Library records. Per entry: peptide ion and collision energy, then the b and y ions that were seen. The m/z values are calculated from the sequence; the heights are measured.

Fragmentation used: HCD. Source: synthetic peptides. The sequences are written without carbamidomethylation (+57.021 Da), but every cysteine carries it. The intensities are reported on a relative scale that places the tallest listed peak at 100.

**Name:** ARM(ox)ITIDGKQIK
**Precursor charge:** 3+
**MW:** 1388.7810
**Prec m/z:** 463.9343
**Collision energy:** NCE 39
Ion m/z            relative abundance Ion
147.11             88.9               y1
188.09             30.5               b3++
228.15             61.7               b2
260.20             20.6               y2
287.19             34.7               y5++
295.16             66.9               b5++
344.70             11.8               y6++
375.18             95.3               b3
388.26             42.8               y3
488.26             70.9               b4
589.31             87.9               b5
688.40             100.0              y6
801.48             18.0               y7
902.53             11.6               y8
END

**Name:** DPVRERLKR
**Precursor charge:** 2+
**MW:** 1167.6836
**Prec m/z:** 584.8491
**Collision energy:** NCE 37
Ion m/z            relative abundance Ion
175.12             10.8               y1
213.09             0.5                b2
303.21             0.5                y2
416.30             1.6                y3
429.28             0.6                y6++
468.26             0.6                b4
478.81             1.0                y7++
527.34             100.0              y8++
572.40             1.4                y4
597.30             0.5                b5
701.44             0.7                y5
753.40             0.3                b6
994.58             0.9                b8
END

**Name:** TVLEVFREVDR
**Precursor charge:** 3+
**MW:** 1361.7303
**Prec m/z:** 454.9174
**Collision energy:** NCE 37
Ion m/z            relative abundance Ion
175.12             52.6               y1
201.12             23.2               b2
290.15             2.7                y2
314.21             0.7                b3
337.68             1.8                y5++
389.21             6.7                y3
411.22             4.7                y6++
460.75             26.5               y7++
518.26             9.4                y4
525.27             22.8               y8++
581.81             100.0              y9++
631.35             8.7                y10++
845.49             2.0                b7
920.49             0.2                y7
END

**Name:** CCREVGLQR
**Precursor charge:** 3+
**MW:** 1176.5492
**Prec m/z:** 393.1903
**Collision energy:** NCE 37
Ion m/z            relative abundance Ion
175.12             100.0              y1
239.09             5.6                b3++
303.18             34.1               y2
303.61             9.8                b4++
416.26             10.7               y3
429.25             7.1                y7++
473.28             64.7               y4
477.17             15.6               b3
509.27             14.0               y8++
572.35             7.8                y5
606.21             10.3               b4
701.39             4.8                y6
END

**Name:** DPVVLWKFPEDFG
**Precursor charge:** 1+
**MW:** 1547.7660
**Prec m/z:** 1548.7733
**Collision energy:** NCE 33
Ion m/z            relative abundance Ion
213.09             3.9                b2
312.16             53.4               b3
411.22             96.6               b4
524.31             100.0              b5
564.23             30.5               y5
710.39             43.8               b6
711.30             18.9               y6
838.48             8.9                b7
839.39             27.5               y7
985.55             66.7               b8
1025.47            10.1               y8
1082.60            3.4                b9
1138.56            3.9                y9
1211.65            3.2                b10
1433.75            2.5                y12
END